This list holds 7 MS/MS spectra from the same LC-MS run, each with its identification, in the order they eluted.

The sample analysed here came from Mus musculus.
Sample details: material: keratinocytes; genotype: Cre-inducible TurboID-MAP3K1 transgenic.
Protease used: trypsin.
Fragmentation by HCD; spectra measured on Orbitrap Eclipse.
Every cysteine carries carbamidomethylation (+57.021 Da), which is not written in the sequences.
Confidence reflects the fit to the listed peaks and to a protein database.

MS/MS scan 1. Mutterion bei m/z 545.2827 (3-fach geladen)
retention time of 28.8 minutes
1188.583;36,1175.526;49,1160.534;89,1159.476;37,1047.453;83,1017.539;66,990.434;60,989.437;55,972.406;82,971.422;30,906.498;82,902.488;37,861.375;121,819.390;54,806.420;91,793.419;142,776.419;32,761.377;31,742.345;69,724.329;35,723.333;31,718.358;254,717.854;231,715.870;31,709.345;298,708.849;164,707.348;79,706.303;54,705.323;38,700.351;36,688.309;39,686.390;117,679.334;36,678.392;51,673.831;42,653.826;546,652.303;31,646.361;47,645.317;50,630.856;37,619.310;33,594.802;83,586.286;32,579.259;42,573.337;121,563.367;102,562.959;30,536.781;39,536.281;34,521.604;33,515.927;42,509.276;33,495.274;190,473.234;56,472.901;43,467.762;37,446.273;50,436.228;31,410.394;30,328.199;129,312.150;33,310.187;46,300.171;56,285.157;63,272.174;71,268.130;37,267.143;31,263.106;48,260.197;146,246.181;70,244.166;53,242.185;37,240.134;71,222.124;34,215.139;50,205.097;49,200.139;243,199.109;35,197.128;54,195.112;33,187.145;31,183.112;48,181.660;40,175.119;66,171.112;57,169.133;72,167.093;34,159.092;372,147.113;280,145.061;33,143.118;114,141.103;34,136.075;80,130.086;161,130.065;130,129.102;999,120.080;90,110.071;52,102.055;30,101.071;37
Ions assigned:
| m/z | ion |
|---|---|
| 101.071 | imm Q |
| 102.055 | imm E |
| 129.102 | y(1)-H2O |
| 130.086 | y(1)-NH3 |
| 136.075 | imm Y |
| 147.113 | y(1) |
| 159.092 | imm W |
| 183.112 | b(2)-NH3 |
| 200.139 | b(2) |
| 242.185 | y(2)-H2O |
| 260.197 | y(2) |
| 310.187 | b(3)-H2O |
| 328.199 | b(3) |
| 446.273 | y(3) |
| 521.604 | y(12) 3+ |
| 645.317 | y(10)-NH3 2+ |
| 646.361 | y(5) |
| 653.826 | y(10) 2+ |
| 708.849 | y(11)-H2O 2+ |
| 709.345 | y(11)-NH3 2+ |
| 717.854 | y(11) 2+ |
| 718.358 | y(11) 2+ 13C |
| 761.377 | y(6) |
Putative IDs: {"AKQPYREDAEWLK": 0.99}
Precursor mass error: +0.2 ppm | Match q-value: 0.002 | From protein: Mitogen-activated protein kinase kinase kinase 1 (Map3k1, P53349) | Protein positions: 1214-1226

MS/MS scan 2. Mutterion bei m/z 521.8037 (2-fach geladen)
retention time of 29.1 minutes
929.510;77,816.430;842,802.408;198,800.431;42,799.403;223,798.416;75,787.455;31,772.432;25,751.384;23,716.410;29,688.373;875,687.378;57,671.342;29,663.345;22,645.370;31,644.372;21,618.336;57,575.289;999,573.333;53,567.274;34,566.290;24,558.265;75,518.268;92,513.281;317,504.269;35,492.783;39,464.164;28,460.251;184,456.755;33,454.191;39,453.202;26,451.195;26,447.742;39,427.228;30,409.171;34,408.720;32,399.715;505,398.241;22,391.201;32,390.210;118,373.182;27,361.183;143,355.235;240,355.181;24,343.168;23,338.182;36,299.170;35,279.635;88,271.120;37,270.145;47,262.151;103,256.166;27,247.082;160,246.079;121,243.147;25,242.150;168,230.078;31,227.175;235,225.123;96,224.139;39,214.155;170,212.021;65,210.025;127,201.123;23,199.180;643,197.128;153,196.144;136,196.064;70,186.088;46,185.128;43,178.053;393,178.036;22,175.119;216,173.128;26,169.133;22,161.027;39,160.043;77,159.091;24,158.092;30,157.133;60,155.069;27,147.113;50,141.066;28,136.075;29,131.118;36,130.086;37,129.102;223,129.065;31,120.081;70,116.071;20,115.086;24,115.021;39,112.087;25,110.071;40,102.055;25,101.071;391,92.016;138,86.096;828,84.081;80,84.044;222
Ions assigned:
| m/z | ion |
|---|---|
| 84.044 | imm Q-NH3 |
| 86.096 | imm L/I |
| 101.071 | imm Q |
| 112.087 | imm R-NH3 |
| 158.092 | y(1)-NH3 |
| 175.119 | y(1) |
| 186.088 | internal GQ |
| 199.180 | a(2) |
| 214.155 | internal LQ-CO |
| 227.175 | b(2) |
| 242.150 | internal LQ |
| 262.151 | y(2) |
| 279.635 | y(5)-NH3 2+ |
| 299.170 | internal QLG |
| 355.235 | b(3) |
| 373.182 | y(3)-NH3 |
| 390.210 | y(3) |
| 399.715 | y(7)-H2O 2+ |
| 408.720 | y(7) 2+ |
| 427.228 | internal QLGQ |
| 518.268 | y(4) |
| 558.265 | y(5)-NH3 |
| 575.289 | y(5) |
| 671.342 | y(6)-NH3 |
| 688.373 | y(6) |
| 798.416 | y(7)-H2O |
| 799.403 | y(7)-NH3 |
| 816.430 | y(7) |
| 929.510 | y(8) |
Putative IDs: {"LLQLGQQSR": 0.99}
Precursor mass error: -0.2 ppm | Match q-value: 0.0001 | From protein: Plakophilin-3 (Pkp3, Q9QY23) | Protein positions: 54-62
Probable co-eluting peptide: AAIAAAAAAAAAK (2+), giving y(1) 147.113, b(3) 256.166, b(5) 398.241, y(7) 573.333, y(8) 644.372

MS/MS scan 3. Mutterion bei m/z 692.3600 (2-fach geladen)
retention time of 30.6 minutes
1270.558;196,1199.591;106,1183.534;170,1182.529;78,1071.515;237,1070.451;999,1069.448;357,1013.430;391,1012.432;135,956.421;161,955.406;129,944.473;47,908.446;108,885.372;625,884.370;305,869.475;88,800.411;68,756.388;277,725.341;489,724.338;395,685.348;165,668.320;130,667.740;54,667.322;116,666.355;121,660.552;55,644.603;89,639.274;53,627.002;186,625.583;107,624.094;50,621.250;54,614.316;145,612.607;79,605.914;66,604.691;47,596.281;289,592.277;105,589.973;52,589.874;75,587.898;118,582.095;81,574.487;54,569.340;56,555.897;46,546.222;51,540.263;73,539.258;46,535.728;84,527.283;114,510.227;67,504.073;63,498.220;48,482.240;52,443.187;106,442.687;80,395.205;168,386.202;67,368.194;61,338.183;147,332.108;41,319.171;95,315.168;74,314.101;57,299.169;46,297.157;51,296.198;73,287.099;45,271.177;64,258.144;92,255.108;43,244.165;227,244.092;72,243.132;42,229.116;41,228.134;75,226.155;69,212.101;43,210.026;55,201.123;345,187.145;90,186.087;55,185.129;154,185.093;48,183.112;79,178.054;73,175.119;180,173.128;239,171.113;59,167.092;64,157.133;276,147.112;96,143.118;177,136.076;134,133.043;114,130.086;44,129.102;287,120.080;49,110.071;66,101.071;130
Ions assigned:
| m/z | ion |
|---|---|
| 101.071 | imm Q |
| 129.102 | y(1)-H2O |
| 130.086 | y(1)-NH3 |
| 147.112 | y(1) |
| 157.133 | a(2) |
| 185.129 | b(2) |
| 226.155 | y(2)-H2O |
| 244.165 | y(2) |
| 498.220 | b(5)-NH3 |
| 527.283 | y(5) |
| 614.316 | y(6) |
| 668.320 | y(7)-NH3 |
| 685.348 | y(7) |
| 756.388 | y(8) |
| 869.475 | y(9) |
| 1199.591 | y(12) |
Putative IDs: {"ALQDSLAASGPEPK": 0.99}
Precursor mass error: +0.9 ppm | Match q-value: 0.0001 | From protein: Microtubule-associated serine/threonine-protein kinase 4 (Mast4, Q811L6) | Protein positions: 1879-1892
Probable co-eluting peptide: ISLGGACGAGGYGSR (2+), giving y(1) 175.119, b(2) 201.123, y(3) 319.171, y(5) 539.258, y(6) 596.281, y(8) 724.338, y(9) 884.370, y(10) 955.406, y(11) 1012.432, y(12) 1069.448, y(13) 1182.529

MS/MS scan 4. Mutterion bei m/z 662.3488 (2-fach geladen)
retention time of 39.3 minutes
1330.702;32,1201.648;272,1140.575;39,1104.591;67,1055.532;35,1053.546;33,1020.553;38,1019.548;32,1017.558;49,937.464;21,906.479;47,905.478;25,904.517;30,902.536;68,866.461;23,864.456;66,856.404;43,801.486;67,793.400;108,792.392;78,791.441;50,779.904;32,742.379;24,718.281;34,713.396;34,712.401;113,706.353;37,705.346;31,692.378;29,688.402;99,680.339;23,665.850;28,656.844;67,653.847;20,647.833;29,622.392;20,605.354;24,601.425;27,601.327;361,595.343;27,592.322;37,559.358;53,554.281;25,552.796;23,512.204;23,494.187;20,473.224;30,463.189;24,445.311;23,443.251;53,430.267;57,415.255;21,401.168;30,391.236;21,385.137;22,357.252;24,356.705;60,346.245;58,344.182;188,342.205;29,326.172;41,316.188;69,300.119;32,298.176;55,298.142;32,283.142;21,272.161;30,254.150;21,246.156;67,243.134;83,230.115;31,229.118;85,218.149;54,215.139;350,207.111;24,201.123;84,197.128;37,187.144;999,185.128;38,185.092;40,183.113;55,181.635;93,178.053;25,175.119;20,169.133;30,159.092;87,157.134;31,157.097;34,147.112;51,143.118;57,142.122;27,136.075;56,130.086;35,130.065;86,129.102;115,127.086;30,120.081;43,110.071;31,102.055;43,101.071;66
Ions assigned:
| m/z | ion |
|---|---|
| 120.081 | imm F |
| 157.134 | a(2) |
| 175.119 | y(1) |
| 185.128 | b(2) |
| 246.156 | y(2) |
| 254.150 | b(3)-H2O |
| 272.161 | b(3) |
| 601.327 | b(6)-H2O |
| 653.847 | precursor-NH3 2+ |
| 705.346 | y(7) |
| 792.392 | y(8) |
| 793.400 | b(8) |
| 864.456 | b(9) |
| 905.478 | y(9) |
Putative IDs: {"IASFLSSSAVDAR": 0.90}
Precursor mass error: +0.0 ppm | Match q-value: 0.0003 | From protein: Centrosomal protein 43 (Cep43, Q66JX5) | Protein positions: 226-238
Probable co-eluting peptide: TITLEVEPSDTIENVKAK (3+), giving y(1) 147.112, b(2) 215.139, y(2) 218.149, b(3) 316.188, y(3) 346.245, y(4) 445.311, y(5) 559.358, y(6) 688.402, y(7) 801.486, y(8) 902.536, y(9) 1017.558, y(10) 1104.591, y(11) 1201.648

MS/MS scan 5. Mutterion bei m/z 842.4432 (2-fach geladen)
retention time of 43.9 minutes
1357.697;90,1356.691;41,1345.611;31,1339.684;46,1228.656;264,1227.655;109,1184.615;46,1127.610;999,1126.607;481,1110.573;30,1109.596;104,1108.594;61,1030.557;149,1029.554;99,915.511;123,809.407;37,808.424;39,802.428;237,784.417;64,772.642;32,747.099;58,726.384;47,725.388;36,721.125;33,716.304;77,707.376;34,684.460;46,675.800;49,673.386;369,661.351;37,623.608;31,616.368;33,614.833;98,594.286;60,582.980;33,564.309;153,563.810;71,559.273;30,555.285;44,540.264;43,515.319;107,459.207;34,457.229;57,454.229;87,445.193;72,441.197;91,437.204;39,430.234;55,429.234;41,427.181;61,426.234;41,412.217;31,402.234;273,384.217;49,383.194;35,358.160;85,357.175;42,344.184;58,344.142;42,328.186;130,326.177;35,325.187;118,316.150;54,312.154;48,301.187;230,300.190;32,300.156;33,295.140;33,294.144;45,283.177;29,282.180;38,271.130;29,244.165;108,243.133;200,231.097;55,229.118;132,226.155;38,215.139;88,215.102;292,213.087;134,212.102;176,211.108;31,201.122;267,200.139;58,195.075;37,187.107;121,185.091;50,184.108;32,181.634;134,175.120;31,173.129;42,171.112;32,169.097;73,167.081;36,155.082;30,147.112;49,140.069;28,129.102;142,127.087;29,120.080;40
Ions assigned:
| m/z | ion |
|---|---|
| 129.102 | y(1)-H2O |
| 147.112 | y(1) |
| 187.107 | a(2) |
| 215.102 | b(2) |
| 226.155 | y(2)-H2O |
| 244.165 | y(2) |
| 283.177 | y(3)-H2O |
| 300.156 | internal LEG |
| 300.190 | a(3) |
| 301.187 | y(3) |
| 325.187 | internal PNL |
| 328.186 | b(3) |
| 357.175 | internal NLE |
| 358.160 | internal DIE |
| 402.234 | y(4) |
| 426.234 | internal TPNL |
| 429.234 | a(4) |
| 454.229 | internal PNLE |
| 457.229 | b(4) |
| 459.207 | internal DIET |
| 515.319 | y(5) |
| 540.264 | b(5)-H2O |
| 563.810 | y(11) 2+ |
| 616.368 | y(6) |
| 673.386 | y(7) |
| 726.384 | y(14)-H2O 2+ |
| 784.417 | y(8)-H2O |
| 802.428 | y(8) |
| 915.511 | y(9) |
| 1029.554 | y(10) |
| 1108.594 | y(11)-H2O |
| 1126.607 | y(11) |
| 1227.655 | y(12) |
| 1339.684 | y(13)-NH3 |
| 1356.691 | y(13) |
Putative IDs: {"VDIETPNLEGTLTGPK": 0.99}
Precursor mass error: -0.5 ppm | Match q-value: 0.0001 | From protein: AHNAK nucleoprotein (Ahnak, E9Q616) | Protein positions: 547-562

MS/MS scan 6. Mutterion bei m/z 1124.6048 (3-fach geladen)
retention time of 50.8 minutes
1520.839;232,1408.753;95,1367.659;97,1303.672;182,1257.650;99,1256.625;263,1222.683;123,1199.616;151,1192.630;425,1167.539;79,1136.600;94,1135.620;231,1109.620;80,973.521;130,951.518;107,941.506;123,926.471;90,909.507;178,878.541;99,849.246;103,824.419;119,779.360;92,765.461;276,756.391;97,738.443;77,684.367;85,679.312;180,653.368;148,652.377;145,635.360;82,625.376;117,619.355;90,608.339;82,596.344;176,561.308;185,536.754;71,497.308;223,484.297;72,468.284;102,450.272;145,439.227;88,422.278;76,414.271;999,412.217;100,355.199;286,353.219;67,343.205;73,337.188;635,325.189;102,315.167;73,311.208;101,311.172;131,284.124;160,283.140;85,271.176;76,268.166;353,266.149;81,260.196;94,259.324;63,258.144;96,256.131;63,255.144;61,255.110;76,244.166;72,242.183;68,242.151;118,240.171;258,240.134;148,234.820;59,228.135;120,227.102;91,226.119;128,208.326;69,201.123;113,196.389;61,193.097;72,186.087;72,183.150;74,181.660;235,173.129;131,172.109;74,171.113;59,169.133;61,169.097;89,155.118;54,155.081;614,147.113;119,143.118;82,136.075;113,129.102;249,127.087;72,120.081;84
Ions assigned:
| m/z | ion |
|---|---|
| 129.102 | y(1)-H2O |
| 147.113 | y(1) |
| 186.087 | internal GGA |
| 226.119 | internal GPA |
| 228.135 | internal IGG |
| 240.134 | b(3)-H2O |
| 242.151 | internal LGA |
| 258.144 | b(3) |
| 260.196 | y(2) |
| 268.166 | internal LPG |
| 283.140 | internal QGP |
| 284.124 | internal GPE |
| 315.167 | b(4) |
| 355.199 | internal PGIS |
| 414.271 | y(4) |
| 439.227 | b(6)-H2O |
| 468.284 | internal PGISI |
| 497.308 | y(5)-CH4SO |
| 561.308 | y(5) |
| 596.344 | internal PGISIQ |
| 756.391 | b(9) |
| 926.471 | y(18) 2+ |
| 941.506 | b(11) |
| 973.521 | y(9) |
| 1135.620 | b(26) 2+ |
| 1192.630 | y(12)-CH4SO |
| 1199.616 | y(11) |
| 1222.683 | b(14) |
| 1256.625 | y(12) |
| 1367.659 | y(13)-NH3 |
| 1520.839 | b(18) |
Putative IDs: {"GSLGAAGELKGPAIGGALPGISIQGPEGNLQM[Oxidation]PGIK": 0.90}
Precursor mass error: +0.2 ppm | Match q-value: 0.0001 | From protein: AHNAK nucleoprotein (Ahnak, E9Q616) | Protein positions: 5243-5278

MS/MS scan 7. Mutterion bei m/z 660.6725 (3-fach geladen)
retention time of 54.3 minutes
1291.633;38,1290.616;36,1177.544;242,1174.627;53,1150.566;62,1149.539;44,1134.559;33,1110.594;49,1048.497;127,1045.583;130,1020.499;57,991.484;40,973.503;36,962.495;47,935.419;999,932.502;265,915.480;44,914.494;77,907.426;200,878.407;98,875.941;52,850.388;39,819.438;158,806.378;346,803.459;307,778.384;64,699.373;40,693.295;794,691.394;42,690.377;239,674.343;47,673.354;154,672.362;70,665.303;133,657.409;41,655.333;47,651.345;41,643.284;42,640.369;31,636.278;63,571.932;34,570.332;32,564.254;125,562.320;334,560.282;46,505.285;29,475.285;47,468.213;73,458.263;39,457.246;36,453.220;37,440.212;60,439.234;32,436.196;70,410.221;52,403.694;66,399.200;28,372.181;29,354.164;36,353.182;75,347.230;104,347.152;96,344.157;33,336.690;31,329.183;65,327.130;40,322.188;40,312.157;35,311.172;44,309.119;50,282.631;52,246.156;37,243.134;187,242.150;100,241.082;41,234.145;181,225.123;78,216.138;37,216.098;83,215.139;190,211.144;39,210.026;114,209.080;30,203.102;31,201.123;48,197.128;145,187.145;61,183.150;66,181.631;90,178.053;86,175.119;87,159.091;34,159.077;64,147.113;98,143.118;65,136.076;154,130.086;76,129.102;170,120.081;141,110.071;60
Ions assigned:
| m/z | ion |
|---|---|
| 120.081 | imm F |
| 175.119 | y(1) |
| 225.123 | b(2)-NH3 |
| 242.150 | b(2) |
| 246.156 | y(2) |
| 311.172 | b(3)-H2O |
| 312.157 | b(3)-NH3 |
| 329.183 | b(3) |
| 439.234 | b(4)-H2O |
| 440.212 | b(4)-NH3 |
| 457.246 | b(4) |
| 806.378 | b(7) |
| 914.494 | y(9)-H2O |
| 915.480 | y(9)-NH3 |
| 932.502 | y(9) |
| 935.419 | b(8) |
| 1020.499 | a(9) |
| 1045.583 | y(10) |
| 1048.497 | b(9) |
| 1174.627 | y(11) |
Putative IDs: {"QISQDFSELSTQLTGVAR": 0.90}
Precursor mass error: -0.2 ppm | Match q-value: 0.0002 | From protein: Vacuolar fusion protein MON1 homolog A (Mon1a, Q6PDG8) | Protein positions: 89-106